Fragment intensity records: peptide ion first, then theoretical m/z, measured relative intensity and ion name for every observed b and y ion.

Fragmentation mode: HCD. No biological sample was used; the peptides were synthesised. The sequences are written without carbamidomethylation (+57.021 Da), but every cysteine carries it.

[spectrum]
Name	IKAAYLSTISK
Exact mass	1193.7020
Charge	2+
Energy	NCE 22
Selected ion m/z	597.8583
Mass	abundance [%]	Ion
1048.604	2	b10
961.572	3	b9
953.530	100	y9
882.493	19	y8
848.488	1	b8
811.456	16	y7
747.440	2	b7
660.408	7	b6
648.393	12	y6
547.324	7	b5
541.316	50	y10 2+
535.309	10	y5
477.269	1	y9 2+
448.277	3	y4
384.261	8	b4
347.229	1	y3
313.223	10	b3
242.186	60	b2
234.145	6	y2
147.113	3	y1

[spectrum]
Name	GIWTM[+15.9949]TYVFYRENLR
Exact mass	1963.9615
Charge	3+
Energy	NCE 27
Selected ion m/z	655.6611
Mass	abundance [%]	Ion
897.935	75	y13 2+
804.896	100	y12 2+
754.372	51	y11 2+
680.854	34	y10 2+
630.330	10	y9 2+
605.275	1	b5
548.799	7	y8 2+
531.289	1	y4
499.264	8	y7 2+
458.240	3	b4
425.730	2	y6 2+
402.246	1	y3
357.192	5	b3
344.198	1	y5 2+
175.119	3	y1
171.113	10	b2

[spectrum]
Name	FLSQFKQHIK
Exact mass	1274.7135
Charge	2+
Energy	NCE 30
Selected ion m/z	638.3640
Mass	abundance [%]	Ion
1016.531	39	b8
1015.568	86	y8
928.536	14	y7
879.472	6	b7
800.478	42	y6
653.409	23	y5
623.319	7	b5
565.311	16	b9 2+
564.830	32	y9 2+
525.314	15	y4
508.288	100	y8 2+
464.772	4	y7 2+
397.256	15	y3
348.192	7	b3
261.160	43	b2
260.197	22	y2
147.113	45	y1

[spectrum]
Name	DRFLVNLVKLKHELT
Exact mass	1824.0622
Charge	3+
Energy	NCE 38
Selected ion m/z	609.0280
Mass	abundance [%]	Ion
1198.731	2	b10
1085.647	4	b9
967.594	5	y8
957.552	19	b8
868.525	15	y7
858.483	45	b7
796.967	8	b13 2+
745.399	100	b6
740.430	9	y6
732.446	4	b12 2+
663.916	3	b11 2+
631.356	36	b5
627.346	8	y5
599.869	7	b10 2+
532.288	45	b4
499.251	19	y4
484.300	2	y8 2+
434.766	2	y7 2+
429.745	5	b7 2+
419.204	10	b3
373.203	8	b6 2+
316.182	2	b5 2+
272.135	7	b2
233.150	9	y2
120.066	18	y1

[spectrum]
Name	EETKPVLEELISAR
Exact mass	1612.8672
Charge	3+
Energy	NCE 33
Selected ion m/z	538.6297
Mass	abundance [%]	Ion
1168.610	1	b10
1126.647	6	y10
1055.526	7	b9
1029.594	1	y9
930.525	5	y8
926.483	3	b8
817.441	22	y7
797.440	5	b7
742.920	1	y13 2+
688.399	41	y6
684.356	4	b6
678.398	1	y12 2+
627.874	2	y11 2+
585.288	1	b5
563.827	5	y10 2+
559.356	53	y5
528.266	1	b9 2+
488.235	1	b4
463.745	1	b8 2+
446.272	100	y4
399.224	1	b7 2+
360.140	1	b3
344.703	1	y6 2+
333.188	78	y3
280.182	2	y5 2+
259.092	11	b2
246.156	8	y2
223.640	5	y4 2+
175.119	15	y1

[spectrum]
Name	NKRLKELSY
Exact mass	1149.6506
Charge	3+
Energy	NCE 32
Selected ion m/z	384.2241
Mass	abundance [%]	Ion
769.468	11	b6
640.425	12	b5
518.811	6	y8 2+
512.330	8	b4
485.296	17	b8 2+
441.780	12	b7 2+
399.246	8	b3
385.238	11	b6 2+
320.716	5	b5 2+
269.113	24	y2
182.081	100	y1

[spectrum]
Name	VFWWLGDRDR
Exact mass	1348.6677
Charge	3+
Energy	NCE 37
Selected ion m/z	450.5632
Mass	abundance [%]	Ion
917.459	5	y7
732.387	5	b5
731.379	10	y6
625.807	38	y9 2+
619.303	2	b4
618.295	10	y5
561.274	2	y4
552.273	100	y8 2+
459.233	86	y7 2+
446.247	12	y3
366.193	27	y6 2+
309.651	12	y5 2+
290.146	14	y2
281.141	1	y4 2+
247.144	11	b2
223.627	30	y3 2+
175.119	85	y1

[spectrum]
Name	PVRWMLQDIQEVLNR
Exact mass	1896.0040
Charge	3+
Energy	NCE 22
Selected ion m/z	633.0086
Mass	abundance [%]	Ion
1139.603	18	b9
1026.519	25	b8
986.527	17	y8
911.492	4	b7
871.500	10	y7
850.949	3	y13 2+
783.433	11	b6
758.416	99	y6
748.390	22	b12 2+
698.856	40	b11 2+
670.349	3	b5
634.334	55	b10 2+
630.357	64	y5
614.338	8	y10 2+
570.305	51	b9 2+
557.796	10	y9 2+
513.763	100	b8 2+
501.314	24	y4
456.250	25	b7 2+
436.253	8	y7 2+
402.246	27	y3
379.711	20	y6 2+
353.230	4	b3
289.162	13	y2
175.119	3	y1

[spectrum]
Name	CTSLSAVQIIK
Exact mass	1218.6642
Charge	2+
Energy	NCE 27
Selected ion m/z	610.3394
Mass	abundance [%]	Ion
1059.641	11	y10
960.482	3	b9
958.593	100	y9
871.561	32	y8
847.398	2	b8
758.477	87	y7
719.339	2	b7
671.445	24	y6
620.271	1	b6
600.408	11	y5
501.340	12	y4
462.202	4	b4
373.281	8	y3
349.118	21	b3
262.086	53	b2
260.197	14	y2
147.113	15	y1

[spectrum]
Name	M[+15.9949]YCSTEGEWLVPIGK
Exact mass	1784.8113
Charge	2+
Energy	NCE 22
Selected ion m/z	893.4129
Mass	abundance [%]	Ion
1638.783	1	y14
1582.692	1	b13
1475.720	4	y13
1469.608	1	b12
1372.555	25	b11
1315.689	4	y12
1273.486	6	b10
1228.657	2	y11
1160.402	2	b9
1127.609	3	y10
998.567	6	y9
974.323	3	b8
941.545	1	y8
845.280	1	b7
819.895	1	y14 2+
812.503	3	y7
788.259	3	b6
738.364	1	y13 2+
659.216	1	b5
626.424	3	y6
558.169	1	b4
513.340	8	y5
471.137	6	b3
414.271	100	y4
317.218	1	y3
311.106	5	b2
204.134	6	y2
147.113	1	y1

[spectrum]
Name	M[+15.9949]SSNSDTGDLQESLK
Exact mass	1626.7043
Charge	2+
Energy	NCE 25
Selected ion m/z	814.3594
Mass	abundance [%]	Ion
1480.676	14	y14
1393.644	60	y13
1368.522	4	b13
1306.612	67	y12
1281.490	8	b12
1192.569	82	y11
1152.447	7	b11
1105.537	72	y10
1024.389	8	b10
990.510	80	y9
911.305	12	b9
889.463	88	y8
832.441	21	y7
740.842	7	y14 2+
739.256	15	b7
717.414	39	y6
697.326	15	y13 2+
653.810	3	y12 2+
638.209	27	b6
604.330	33	y5
523.182	27	b5
476.271	43	y4
436.150	30	b4
347.229	45	y3
322.107	20	b3
260.197	14	y2
235.075	100	b2
147.113	22	y1

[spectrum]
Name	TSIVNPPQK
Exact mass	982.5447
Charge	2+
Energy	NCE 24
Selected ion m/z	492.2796
Mass	abundance [%]	Ion
882.504	14	y8
837.446	2	b8
795.472	75	y7
682.388	100	y6
612.335	1	b6
583.320	60	y5
515.282	6	b5
469.277	73	y4
441.756	6	y8 2+
401.239	10	b4
398.240	20	y7 2+
372.224	5	y3
341.698	2	y6 2+
302.171	18	b3
292.164	1	y5 2+
275.171	1	y2
189.087	40	b2
147.113	4	y1

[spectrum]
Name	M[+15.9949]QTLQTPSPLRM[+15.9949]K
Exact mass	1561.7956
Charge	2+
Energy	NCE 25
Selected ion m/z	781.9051
Mass	abundance [%]	Ion
1287.709	19	y11
1186.661	27	y10
1073.577	36	y9
945.519	61	y8
844.471	100	y7
719.339	21	b6
660.386	23	y5
618.292	21	b5
490.233	22	b4
276.101	60	b2